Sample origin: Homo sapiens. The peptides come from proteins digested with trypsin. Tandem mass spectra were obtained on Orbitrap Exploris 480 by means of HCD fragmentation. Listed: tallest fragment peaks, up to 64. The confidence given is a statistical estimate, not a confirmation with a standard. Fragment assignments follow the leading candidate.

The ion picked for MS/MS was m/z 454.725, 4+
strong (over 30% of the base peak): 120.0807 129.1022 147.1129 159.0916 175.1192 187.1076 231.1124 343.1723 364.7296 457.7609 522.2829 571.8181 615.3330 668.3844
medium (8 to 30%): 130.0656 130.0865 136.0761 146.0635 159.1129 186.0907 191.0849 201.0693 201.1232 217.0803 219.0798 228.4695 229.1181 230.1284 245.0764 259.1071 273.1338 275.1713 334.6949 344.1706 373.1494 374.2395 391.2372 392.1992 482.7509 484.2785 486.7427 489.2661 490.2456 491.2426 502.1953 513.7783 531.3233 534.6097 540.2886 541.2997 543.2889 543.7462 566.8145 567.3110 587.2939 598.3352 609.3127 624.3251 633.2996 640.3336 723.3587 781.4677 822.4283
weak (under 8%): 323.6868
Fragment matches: F immonium at 120.08 | y1-H2O at 129.10 | W immonium at 159.09 | y1 at 147.11 | y5 at 668.38 | y5²⁺ at 334.69 | y1-NH3 at 130.09 | y6²⁺ at 391.24 | y6 at 781.47 | y2-NH3²⁺ at 130.07 | y8²⁺ at 541.30 | b2-NH3 at 259.11 | b3-H2O at 373.15 | y7²⁺ at 484.28 | y4 at 531.32 | b4-H2O at 502.20 | y10-NH3²⁺ at 640.33
Potential peptides: {"QFDENTNWLHRVEK": 0.90}
Chemical formula: C80H118N24O25
Calculated monoisotopic mass: 1814.8700 Da
Explained intensity: 35%
Bonds covered: 6 of 13
Organism: Homo sapiens
Order not shown by the fragments: Q1-T6, R11-E13
Another precursor seems to contribute: RADFHVGAHVNTFWR [z=4] - y1 at 175.12 | b3 at 343.17 | y4 at 609.31 | y5 at 723.36 | y6 at 822.43